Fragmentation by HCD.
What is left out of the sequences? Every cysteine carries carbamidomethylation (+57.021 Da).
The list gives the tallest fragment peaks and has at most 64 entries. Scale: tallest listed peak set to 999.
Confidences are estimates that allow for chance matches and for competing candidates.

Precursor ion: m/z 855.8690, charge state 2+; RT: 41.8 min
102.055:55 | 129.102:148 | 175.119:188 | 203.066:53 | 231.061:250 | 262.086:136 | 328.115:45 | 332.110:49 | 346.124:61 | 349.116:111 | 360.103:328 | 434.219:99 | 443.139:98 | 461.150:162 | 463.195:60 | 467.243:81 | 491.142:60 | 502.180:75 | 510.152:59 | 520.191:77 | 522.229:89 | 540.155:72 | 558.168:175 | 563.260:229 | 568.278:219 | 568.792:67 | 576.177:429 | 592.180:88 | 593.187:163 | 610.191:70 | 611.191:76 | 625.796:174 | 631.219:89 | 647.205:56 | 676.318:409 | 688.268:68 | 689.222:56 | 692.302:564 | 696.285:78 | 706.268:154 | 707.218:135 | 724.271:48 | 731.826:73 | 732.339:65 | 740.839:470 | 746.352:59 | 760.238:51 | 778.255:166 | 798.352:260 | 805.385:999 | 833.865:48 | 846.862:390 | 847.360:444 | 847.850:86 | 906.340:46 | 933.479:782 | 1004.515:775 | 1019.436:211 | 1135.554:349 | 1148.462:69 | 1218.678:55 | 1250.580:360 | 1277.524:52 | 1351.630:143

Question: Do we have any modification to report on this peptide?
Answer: No, there is none to report.

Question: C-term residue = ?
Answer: Arginine, R.

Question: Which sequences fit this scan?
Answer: DDETDMAKLEECVR (very strong, 99%)

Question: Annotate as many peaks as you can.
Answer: y1 175.119, y3 434.219, y4 563.260, y5 692.302, y6 805.385, y7 933.479, y7²⁺ 467.243, y8 1004.515, y9 1135.554, y9²⁺ 568.278, y10 1250.580, y10²⁺ 625.796, y11 1351.630, y11²⁺ 676.318, y12²⁺ 740.839, y13²⁺ 798.352, b2 231.061, b3 360.103, b4 461.150, b5 576.177, b6 707.218, b7 778.255, b8 906.340, b9 1019.436, b11 1277.524, b4-H2O 443.139, b5-H2O 558.168, b7-H2O 760.238, a2 203.066, a3 332.110, precursor-H2O²⁺ 846.862, precursor-NH3²⁺ 847.360, internal-DET-H2O 328.115, internal-DET 346.124, Imm-E 102.055

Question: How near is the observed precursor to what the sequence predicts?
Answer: The m/z calculates to 855.8691, so the error is -0.1 ppm.

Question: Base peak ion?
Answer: Assignment for m/z 805.385: y6, i.e. the last 6 residues (LEECVR), charge 1+.

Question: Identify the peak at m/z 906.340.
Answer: The signal at m/z 906.340 is annotated b8: the first 8 residues (DDETDMAK), charge 1+.

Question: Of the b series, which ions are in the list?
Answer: b2, b3, b4, b5, b6, b7, b8, b9 and b11.